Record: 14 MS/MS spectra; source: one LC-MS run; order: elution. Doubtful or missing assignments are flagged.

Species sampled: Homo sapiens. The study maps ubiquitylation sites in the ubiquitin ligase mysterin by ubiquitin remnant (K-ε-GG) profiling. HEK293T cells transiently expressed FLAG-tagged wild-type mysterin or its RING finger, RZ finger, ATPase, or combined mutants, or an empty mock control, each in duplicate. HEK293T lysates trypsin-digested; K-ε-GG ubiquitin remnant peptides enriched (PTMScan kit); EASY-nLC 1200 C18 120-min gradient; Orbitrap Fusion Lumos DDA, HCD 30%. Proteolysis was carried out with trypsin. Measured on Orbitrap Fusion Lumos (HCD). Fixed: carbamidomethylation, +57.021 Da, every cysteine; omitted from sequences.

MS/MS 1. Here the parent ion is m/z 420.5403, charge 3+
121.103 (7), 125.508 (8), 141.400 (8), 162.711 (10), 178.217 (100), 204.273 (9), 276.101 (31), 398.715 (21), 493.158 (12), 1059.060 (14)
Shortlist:
#1 K[+114.0429]RVPDHHPC (0.60)
Annotated peaks:
ion	m/z
y_2	276.101

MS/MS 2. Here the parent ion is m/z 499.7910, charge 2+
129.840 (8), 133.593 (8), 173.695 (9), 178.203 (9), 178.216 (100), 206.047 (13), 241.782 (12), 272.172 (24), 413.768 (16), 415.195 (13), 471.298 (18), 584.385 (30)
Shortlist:
#1 DGK[+114.0429]LAKPR (0.99)
Formula: C42H75N15O13
Mass error: +0.6 ppm
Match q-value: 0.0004
From protein: DNA-directed RNA polymerase II subunit RPB2 (POLR2B, P30876)
Annotated peaks:
ion	m/z
y_2	272.172
y_5	584.385
y_6(2+)	413.768
b_3	415.195

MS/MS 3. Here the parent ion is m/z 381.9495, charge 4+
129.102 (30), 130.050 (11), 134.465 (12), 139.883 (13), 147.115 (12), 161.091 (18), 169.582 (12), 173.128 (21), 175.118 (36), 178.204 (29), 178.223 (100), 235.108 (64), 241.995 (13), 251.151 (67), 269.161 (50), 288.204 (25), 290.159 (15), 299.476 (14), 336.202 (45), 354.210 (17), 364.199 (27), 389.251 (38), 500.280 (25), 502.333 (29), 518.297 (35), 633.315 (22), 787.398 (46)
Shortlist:
#1 VTSAHK[+114.0429]GPDETLR (0.99)
Formula: C63H105N21O23
Mass error: -0.2 ppm
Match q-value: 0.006
From protein: Bifunctional phosphoribosylaminoimidazole carboxylase/phosphoribosylaminoimidazole succinocarboxamide synthetase (PAICS, P22234)
Annotated peaks:
ion	m/z
y_1	175.118
y_2	288.204
y_3	389.251
y_4	518.297
y_5	633.315
y_7	787.398
y_4-H2O	500.280
a_2	173.128

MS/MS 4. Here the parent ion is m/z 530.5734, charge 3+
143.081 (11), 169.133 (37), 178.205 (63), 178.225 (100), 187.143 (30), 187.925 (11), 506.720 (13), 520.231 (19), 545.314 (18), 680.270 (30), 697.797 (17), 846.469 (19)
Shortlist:
#1 PVWGGGNK[+114.0429]CGACGR (0.60)
Annotated peaks:
ion	m/z
y_5	520.231
y_6	680.270
a_2	169.133

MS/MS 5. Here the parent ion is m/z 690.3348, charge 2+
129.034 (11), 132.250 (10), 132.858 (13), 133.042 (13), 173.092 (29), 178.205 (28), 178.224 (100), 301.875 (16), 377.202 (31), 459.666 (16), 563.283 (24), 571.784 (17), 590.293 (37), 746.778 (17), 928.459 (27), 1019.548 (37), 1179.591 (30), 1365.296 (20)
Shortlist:
#1 AECTK[+114.0429]IWTEK (0.90)
Formula: C59H94N16O20S
Mass error: -0.0 ppm
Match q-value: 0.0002
From protein: Endophilin-B1 (SH3GLB1, Q9Y371)
Annotated peaks:
ion	m/z
y_3	377.202
y_4	563.283
y_7	1019.548
y_8	1179.591
y_8(2+)	590.293
a_2	173.092
immonium C(cam)	133.042

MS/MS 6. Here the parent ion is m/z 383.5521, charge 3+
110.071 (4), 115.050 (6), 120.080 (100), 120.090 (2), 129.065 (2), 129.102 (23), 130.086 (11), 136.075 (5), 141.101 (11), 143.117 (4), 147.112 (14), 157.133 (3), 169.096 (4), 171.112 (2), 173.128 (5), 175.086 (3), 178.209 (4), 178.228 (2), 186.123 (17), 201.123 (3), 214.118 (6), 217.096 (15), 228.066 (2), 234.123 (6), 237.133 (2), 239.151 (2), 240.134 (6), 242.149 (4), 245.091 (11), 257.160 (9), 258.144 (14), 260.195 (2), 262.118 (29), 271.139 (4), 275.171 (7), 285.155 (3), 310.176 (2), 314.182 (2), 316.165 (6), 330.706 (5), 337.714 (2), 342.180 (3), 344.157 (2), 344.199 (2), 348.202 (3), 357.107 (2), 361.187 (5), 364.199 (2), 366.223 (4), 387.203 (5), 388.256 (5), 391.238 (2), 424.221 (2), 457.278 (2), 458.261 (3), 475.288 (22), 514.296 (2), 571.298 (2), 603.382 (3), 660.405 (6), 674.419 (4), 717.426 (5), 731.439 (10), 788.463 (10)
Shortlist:
#1 FNVAK[+114.0429]SLQK (0.99)
Formula: C51H85N15O15
Mass error: -0.4 ppm
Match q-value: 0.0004
Annotated peaks:
ion	m/z
y_1	147.112
y_2	275.171
y_3	388.256
y_4	475.288
y_5	717.426
y_6	788.463
b_2	262.118
b_3	361.187
y_1-H2O	129.102
y_1-NH3	130.086
y_2-H2O	257.160
y_2-NH3	258.144
y_4-H2O	457.278
y_4-NH3	458.261
b_2-NH3	245.091
b_3-NH3	344.157
a_2	234.123
VA-CO internal	143.117
VA internal	171.112
SL-CO internal	173.128
NV-CO internal	186.123
SL internal	201.123
NV internal	214.118
LQ internal	242.149
NVA internal	285.155
AK[+114.0429] internal	314.182
AK[+114.0429]SL internal	514.296
immonium F	120.080

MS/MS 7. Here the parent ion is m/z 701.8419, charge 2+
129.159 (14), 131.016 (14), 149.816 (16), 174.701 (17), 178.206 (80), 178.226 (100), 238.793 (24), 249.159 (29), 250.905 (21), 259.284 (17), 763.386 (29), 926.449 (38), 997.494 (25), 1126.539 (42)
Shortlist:
#1 LYEAYSK[+114.0429]VCR (0.90)
Formula: C61H95N17O19S
Mass error: -1.3 ppm
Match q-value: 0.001
From protein: Cell division control protein 6 homolog (CDC6, Q99741)
Annotated peaks:
ion	m/z
y_5	763.386
y_6	926.449
y_7	997.494
y_8	1126.539
a_2	249.159

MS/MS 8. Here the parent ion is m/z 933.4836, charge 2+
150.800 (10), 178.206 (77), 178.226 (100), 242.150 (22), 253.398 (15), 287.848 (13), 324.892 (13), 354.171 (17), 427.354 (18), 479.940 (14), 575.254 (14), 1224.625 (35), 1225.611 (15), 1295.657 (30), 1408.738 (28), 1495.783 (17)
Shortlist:
#1 LQESLATTETFK[+114.0429]QQK (0.75)
#2 LQESLATTETFKQQK[+114.0429] (0.15)
The fragments leave the site open.
From protein: Long-chain fatty acid transport protein 3 (SLC27A3, Q5K4L6)
Annotated peaks for the leading candidate:
ion	m/z
y_9	1224.625
y_10	1295.657
y_11	1408.738
y_12	1495.783
b_2	242.150
b_3-NH3	354.171

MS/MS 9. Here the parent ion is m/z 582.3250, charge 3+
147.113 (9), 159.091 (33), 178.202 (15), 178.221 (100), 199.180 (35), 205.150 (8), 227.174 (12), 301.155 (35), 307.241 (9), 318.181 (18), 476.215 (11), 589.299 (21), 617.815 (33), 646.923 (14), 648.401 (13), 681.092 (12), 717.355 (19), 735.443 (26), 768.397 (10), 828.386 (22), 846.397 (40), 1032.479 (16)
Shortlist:
#1 GPQKDELK[+114.0429]SFILQK (0.80)
#2 GPQK[+114.0429]DELKSFILQK (0.10)
The fragments leave the site open.
From protein: CUE domain-containing protein 2 (CUEDC2, Q9H467)
Annotated peaks for the leading candidate:
ion	m/z
y_1	147.113
y_5	648.401
y_6	735.443
b_7	768.397

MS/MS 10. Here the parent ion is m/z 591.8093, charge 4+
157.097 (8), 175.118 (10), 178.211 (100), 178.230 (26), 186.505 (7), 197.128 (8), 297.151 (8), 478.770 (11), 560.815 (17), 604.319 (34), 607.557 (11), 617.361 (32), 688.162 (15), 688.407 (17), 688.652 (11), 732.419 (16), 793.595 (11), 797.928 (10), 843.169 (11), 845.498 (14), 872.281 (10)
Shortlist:
#1 SPSQK[+114.0429]ECTVLFQIKPQGFR (0.90)
Formula: C104H166N30O31S
Mass error: +1.1 ppm
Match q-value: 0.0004
From protein: DNA repair protein RAD51 homolog 3 (RAD51C, O43502)
Annotated peaks:
ion	m/z
y_1	175.118
y_5	604.319
y_6	732.419
y_7	845.498
y_9(2+)	560.815
y_10(2+)	617.361
y_8-NH3(2+)	478.770
a_2	157.097

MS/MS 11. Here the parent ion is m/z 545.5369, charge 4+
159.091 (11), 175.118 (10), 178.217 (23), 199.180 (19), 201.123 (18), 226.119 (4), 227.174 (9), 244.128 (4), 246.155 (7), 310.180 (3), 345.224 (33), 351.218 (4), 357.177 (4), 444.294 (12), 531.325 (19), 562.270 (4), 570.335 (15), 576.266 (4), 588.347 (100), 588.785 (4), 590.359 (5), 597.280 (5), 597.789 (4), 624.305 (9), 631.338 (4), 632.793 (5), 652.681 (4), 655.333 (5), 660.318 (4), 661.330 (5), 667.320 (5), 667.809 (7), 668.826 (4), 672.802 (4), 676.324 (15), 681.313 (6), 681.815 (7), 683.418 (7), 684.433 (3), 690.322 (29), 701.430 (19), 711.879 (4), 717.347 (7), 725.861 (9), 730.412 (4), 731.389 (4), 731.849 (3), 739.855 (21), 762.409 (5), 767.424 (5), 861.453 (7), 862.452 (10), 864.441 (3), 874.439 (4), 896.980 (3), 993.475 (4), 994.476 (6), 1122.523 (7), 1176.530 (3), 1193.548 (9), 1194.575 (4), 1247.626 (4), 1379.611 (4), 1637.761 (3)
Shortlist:
#1 DIQQHK[+114.0429]EEAWVIGSVVAR (0.99)
Formula: C95H151N29O30
Mass error: +0.2 ppm
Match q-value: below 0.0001
From protein: Trifunctional purine biosynthetic protein adenosine-3 (GART, P22102)
Annotated peaks:
ion	m/z
y_1	175.118
y_2	246.155
y_3	345.224
y_4	444.294
y_5	531.325
y_6	588.347
y_7	701.430
y_7(2+)	351.218
b_3	357.177
b_6	864.441
b_7	993.475
b_8	1122.523
b_9	1193.548
b_9(2+)	597.280
b_10(2+)	690.322
b_11(2+)	739.855
y_6-H2O	570.335
y_7-H2O	683.418
b_9-NH3	1176.530
b_10-H2O(2+)	681.313
b_10-NH3(2+)	681.815
a_2	201.123
GSV-H2O internal	226.119
GSV internal	244.128
immonium W	159.091

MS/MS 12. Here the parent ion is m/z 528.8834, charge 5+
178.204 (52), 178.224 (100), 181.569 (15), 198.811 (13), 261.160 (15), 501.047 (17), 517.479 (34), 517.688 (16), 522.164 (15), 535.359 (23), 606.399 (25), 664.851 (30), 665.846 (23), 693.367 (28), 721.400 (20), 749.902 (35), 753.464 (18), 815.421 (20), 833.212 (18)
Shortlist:
#1 GK[+114.0429]VLHEEHVELLMEEFAFLKK (0.90)
Formula: C121H190N30O34S
Mass error: +0.9 ppm
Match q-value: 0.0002
From protein: Biliverdin reductase A (BLVRA, P53004)
Annotated peaks:
ion	m/z
y_4	535.359
y_5	606.399
y_6	753.464
y_20(5+)	517.479
b_11(2+)	693.367
b_12(2+)	749.902
b_13(2+)	815.421

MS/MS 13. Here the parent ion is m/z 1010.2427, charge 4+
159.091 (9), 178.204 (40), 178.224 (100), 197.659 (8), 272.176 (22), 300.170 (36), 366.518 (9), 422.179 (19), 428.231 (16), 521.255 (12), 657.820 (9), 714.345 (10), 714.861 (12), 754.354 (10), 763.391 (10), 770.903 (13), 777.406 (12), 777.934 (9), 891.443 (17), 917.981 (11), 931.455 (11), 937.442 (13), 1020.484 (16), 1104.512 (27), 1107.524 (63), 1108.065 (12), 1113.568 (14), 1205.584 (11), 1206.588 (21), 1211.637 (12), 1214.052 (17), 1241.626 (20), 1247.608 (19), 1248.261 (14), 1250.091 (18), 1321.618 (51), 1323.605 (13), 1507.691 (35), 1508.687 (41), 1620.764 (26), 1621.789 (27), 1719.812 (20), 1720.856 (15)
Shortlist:
#1 LWQADCSSRPLLLAGYEDGSVVLWDVSEQK[+114.0429]VCSR (0.90)
Formula: C175H273N49O57S2
Mass error: +0.1 ppm
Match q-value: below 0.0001
From protein: Guanine nucleotide-binding protein subunit beta-like protein 1 (GNB1L, Q9BYB4)
Annotated peaks:
ion	m/z
y_3	422.179
y_4	521.255
y_5	763.391
y_6	891.443
y_7	1020.484
y_8	1107.524
y_9	1206.588
y_10	1321.618
y_11	1507.691
y_11(2+)	754.354
y_12	1620.764
y_20(2+)	1214.052
b_2	300.170
b_3	428.231
b_11(2+)	657.820
b_12(2+)	714.345
b_13(2+)	770.903
a_2	272.176
immonium W	159.091
y_11+i	1508.687

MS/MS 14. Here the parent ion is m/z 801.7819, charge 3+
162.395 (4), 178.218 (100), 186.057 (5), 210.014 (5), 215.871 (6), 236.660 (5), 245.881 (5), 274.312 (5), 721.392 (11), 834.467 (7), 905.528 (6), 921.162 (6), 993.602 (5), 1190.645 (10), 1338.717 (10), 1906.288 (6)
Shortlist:
#1 SVK[+114.0429]PQILSVFGDIALAIGGEFK (0.60)
Annotated peaks:
ion	m/z
y_7	721.392
y_8	834.467
y_12	1190.645